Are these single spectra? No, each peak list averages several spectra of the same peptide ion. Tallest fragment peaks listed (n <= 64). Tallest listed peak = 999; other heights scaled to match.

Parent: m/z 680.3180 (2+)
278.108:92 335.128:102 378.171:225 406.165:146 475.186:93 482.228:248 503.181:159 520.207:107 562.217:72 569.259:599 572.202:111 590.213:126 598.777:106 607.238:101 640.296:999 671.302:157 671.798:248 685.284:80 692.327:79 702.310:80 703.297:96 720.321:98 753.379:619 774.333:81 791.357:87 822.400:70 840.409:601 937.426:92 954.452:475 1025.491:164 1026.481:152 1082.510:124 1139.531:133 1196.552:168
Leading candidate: YGGGANSLASGYSR
Assignment confidence: high
Elemental formula: C57H86N18O21 | Monoisotopic mass: 1358.6215 Da | Share of listed intensity explained: 95% | Bonds covered: 10 of 13 | Order not fixed by the main ion series: G11-R14
Ion assignments: {"640.296": "y6", "753.379": "y7", "840.409": "y8", "569.259": "y5", "954.452": "y9", "482.228": "y4", "671.798": "prec-NH3^2+", "378.171": "a5", "1196.552": "y13", "1025.491": "y10", "503.181": "b6-NH3", "671.302": "prec-H2O^2+", "1026.481": "y10 isotope", "406.165": "b5", "1139.531": "y12", "590.213": "b7-NH3", "1082.510": "y11", "520.207": "b6", "598.777": "y13^2+", "335.128": "b4", "607.238": "b7", "720.321": "b8", "703.297": "b8-NH3", "278.108": "b3", "937.426": "y9-NH3", "791.357": "b9", "774.333": "b9-NH3", "702.310": "b8-H2O", "692.327": "a8", "822.400": "y8-H2O"}

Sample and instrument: The biological source of the sample is Zea mays. MS2 fragmentation method: CID.